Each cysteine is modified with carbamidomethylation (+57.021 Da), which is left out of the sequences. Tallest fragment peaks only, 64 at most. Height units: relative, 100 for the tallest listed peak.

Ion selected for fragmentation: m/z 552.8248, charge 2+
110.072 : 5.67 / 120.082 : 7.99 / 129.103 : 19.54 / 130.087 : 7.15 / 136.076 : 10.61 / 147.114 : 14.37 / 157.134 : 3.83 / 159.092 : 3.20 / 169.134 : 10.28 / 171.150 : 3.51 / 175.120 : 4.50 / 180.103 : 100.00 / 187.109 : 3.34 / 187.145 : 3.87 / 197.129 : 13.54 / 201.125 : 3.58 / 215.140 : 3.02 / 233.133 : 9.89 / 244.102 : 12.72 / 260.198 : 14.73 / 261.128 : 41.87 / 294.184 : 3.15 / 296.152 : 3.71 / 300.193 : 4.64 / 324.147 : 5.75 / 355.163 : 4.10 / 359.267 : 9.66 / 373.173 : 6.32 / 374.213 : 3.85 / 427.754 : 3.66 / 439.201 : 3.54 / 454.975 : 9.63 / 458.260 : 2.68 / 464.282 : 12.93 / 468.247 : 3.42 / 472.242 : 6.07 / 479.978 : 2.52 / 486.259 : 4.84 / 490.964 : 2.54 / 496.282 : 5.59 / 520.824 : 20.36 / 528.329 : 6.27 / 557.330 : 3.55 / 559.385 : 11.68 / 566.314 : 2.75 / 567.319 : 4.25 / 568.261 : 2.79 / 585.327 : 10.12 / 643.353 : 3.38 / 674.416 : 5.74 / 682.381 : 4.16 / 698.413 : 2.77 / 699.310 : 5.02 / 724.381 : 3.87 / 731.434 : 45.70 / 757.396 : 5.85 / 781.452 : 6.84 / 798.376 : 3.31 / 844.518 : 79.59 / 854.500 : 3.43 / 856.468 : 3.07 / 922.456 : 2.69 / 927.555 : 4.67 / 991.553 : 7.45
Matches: {"LM(ox)LGDSLVLK": "99%"}
Modifications: oxidation on M2
Elemental formula: C49H89N11O15S
Calculated monoisotopic mass: 1103.6260 Da
Mass error: +8.2 ppm
Source protein: Protein O-glucosyltransferase 3 (POGLUT3, Q7Z4H8)
Organism: Homo sapiens
Measured neutral mass: 1103.635 Da
Matched peaks:
y1	147.11
y2	260.20
y3	359.27
y5	559.39
y6	674.42
y7	731.43
y8	844.52
y9	991.55
y9++	496.28
b2	261.13
b3	374.21
y1-H2O	129.10
y1-NH3	130.09
y9-CH4SO	927.56
y9-CH4SO++	464.28
b2-CH4SO	197.13
b7-CH4SO	682.38
b8-CH4SO	781.45
a2	233.13
parent-CH4SO++	520.82
internal-SLV	300.19
internal-LGDS	373.17

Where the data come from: The sample under study is from Homo sapiens. Frag. method: HCD.